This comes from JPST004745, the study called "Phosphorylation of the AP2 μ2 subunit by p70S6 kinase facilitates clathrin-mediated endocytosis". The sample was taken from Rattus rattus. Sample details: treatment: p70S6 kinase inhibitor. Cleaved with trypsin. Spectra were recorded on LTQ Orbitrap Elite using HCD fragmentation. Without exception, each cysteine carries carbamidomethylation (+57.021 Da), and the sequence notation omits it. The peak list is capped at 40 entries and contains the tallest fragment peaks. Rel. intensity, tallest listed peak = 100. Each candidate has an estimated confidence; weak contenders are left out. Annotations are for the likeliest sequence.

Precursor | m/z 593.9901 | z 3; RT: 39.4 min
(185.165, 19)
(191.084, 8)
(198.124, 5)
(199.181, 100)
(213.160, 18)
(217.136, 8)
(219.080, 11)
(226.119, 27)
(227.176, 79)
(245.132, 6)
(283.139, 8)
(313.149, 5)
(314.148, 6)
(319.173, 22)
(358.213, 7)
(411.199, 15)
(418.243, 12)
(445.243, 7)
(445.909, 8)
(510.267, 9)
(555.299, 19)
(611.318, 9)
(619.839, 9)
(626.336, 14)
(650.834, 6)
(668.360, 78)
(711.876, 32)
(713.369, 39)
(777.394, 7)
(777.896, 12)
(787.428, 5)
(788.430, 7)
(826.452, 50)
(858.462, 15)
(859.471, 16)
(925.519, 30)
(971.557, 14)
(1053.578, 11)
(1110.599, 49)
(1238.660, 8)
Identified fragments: 319.173 -> y3 +SGR, 418.243 -> y4 +V, 555.299 -> y5 +H, 626.336 -> y6 +A, 713.369 -> y7 +S, 826.452 -> y8 +L, 925.519 -> y9 +V, 1053.578 -> y10 +Q, 1110.599 -> y11 +G, 1238.660 -> y12 +Q, 619.839 -> y12++, 668.360 -> y13++ +P, 711.876 -> y14++ +S, 777.394 -> y15++ +M, 227.176 -> b2 +LL, 358.213 -> b3 +M, 445.243 -> b4 +S, 611.318 -> y12-NH3++, 199.181 -> a2, 185.165 -> int VL-CO, 191.084 -> int MS-CO, 198.124 -> int PQ-CO, 213.160 -> int VL, 217.136 -> int LM-CO, 219.080 -> int MS, 226.119 -> int PQ, 245.132 -> int LM, 283.139 -> int PQG, 313.149 -> int SPQ, 314.148 -> int QGQ, 411.199 -> int PQGQ, 510.267 -> int PQGQV, 777.896 -> y15++ iso1
What it could be:
#1 LLMSPQGQVLSAHVSGR, probability 0.99
PTMs: none | Elemental formula: C76H130N24O23S | Calculated monoisotopic mass: 1778.9461 Da | Precursor error: +1.3 ppm | Matched intensity: 91% | Bonds covered: 13 of 16 | From protein: AP-2 complex subunit mu (Ap2m1, P84092) | Protein positions: 183-199 | Peptide ends: one end was not made by the enzyme | Order not shown by the fragments: S15-R17